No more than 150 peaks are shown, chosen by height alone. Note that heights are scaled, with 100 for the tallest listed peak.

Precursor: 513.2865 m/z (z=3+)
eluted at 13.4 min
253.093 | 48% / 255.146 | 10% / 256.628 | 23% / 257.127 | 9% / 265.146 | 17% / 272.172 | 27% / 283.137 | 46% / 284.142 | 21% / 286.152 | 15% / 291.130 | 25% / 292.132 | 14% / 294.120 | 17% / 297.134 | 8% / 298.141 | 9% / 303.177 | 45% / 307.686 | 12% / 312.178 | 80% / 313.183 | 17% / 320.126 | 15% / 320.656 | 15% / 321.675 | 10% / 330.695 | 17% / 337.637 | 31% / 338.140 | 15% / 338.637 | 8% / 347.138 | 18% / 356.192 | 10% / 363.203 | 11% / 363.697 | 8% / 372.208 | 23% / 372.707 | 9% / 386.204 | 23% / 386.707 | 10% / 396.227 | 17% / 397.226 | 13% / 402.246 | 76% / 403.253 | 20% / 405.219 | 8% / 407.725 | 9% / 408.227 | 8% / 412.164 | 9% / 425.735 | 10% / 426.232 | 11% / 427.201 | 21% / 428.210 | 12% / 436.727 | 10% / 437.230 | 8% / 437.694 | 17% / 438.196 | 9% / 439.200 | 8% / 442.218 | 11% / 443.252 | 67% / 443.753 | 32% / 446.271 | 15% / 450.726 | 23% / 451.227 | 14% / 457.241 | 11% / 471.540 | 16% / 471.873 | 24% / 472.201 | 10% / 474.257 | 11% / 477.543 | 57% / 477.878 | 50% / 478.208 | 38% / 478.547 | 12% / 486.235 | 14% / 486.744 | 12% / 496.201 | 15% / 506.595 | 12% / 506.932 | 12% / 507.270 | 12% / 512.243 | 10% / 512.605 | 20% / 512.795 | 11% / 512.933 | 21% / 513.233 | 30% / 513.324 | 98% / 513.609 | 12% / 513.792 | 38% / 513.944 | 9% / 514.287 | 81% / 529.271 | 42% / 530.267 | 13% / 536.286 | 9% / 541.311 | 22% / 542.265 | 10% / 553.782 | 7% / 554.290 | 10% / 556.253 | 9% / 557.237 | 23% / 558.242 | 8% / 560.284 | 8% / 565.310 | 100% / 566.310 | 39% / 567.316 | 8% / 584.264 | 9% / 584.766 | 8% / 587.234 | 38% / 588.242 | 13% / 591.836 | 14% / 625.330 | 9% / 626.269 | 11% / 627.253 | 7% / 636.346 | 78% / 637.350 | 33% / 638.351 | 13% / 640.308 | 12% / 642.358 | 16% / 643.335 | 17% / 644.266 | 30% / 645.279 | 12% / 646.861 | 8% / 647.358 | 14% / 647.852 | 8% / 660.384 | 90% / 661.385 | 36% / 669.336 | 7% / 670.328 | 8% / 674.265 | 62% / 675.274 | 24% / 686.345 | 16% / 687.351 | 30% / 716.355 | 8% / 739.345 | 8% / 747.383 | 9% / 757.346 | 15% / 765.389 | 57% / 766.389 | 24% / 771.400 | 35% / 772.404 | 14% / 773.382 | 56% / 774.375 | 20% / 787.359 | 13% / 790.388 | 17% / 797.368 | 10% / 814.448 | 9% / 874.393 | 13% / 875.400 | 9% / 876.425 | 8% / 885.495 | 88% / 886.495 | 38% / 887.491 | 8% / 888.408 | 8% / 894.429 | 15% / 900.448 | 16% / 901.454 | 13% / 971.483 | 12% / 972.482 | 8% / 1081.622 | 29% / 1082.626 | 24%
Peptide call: VQQTPVPQPYKPR - 99%
Mods: none
Calculated monoisotopic mass: 1536.8413 Da
Precursor mass error: -2.3 ppm
Share of listed intensity explained: 18%
From protein: Fused isobutyryl-CoA mutase (icmF, A0A7Y4MQV6)
Precursor neutral mass: 1536.838 Da
Peptide ends: one end was not made by the enzyme
Stretches of unproven order: V1-Q3, P7-Q8, P9-K11, P12-R13
Identified fragments:
- 255.146: y2-NH3
- 272.172: y2
- 330.695: y5(2+)
- 356.192: b3
- 426.232: int. QTPV
- 443.252: y7(2+)
- 443.753: y7(2+) 13C
- 457.241: b4
- 486.235: int. PQPY
- 536.286: b5-H2O
- 541.311: y9(2+)
- 554.290: b5
- 591.836: y10(2+)
- 625.330: b11-NH3(2+)
- 646.861: y11-H2O(2+)
- 647.358: y11-NH3(2+)
- 660.384: y5
- 661.385: y5 13C
- 885.495: y7
- 886.495: y7 13C
- 887.491: y7 13C2
- 1081.622: y9
- 1082.626: y9 13C

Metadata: The sample originates from Myxococcus xanthus. Cells with biotin 100 µM and cephalexin 35 µg/ml for 4 h; RIPA lysis, streptavidin bead enrichment, on-bead trypsin digest, C18 desalting; nanoLC C18 40 min gradient, Orbitrap Exploris 480, data-dependent acquisition. Experimental condition: material: cells; treatment: biotin 100 µM and cephalexin 35 µg/ml; time: 4 h; medium: 1% CTT liquid medium; extract: streptavidin enrichment of biotinylated proteins, on-bead tryptic digest. Proteins were subjected to digestion with trypsin. The spectra come from Orbitrap Exploris 480, and fragmentation was by HCD.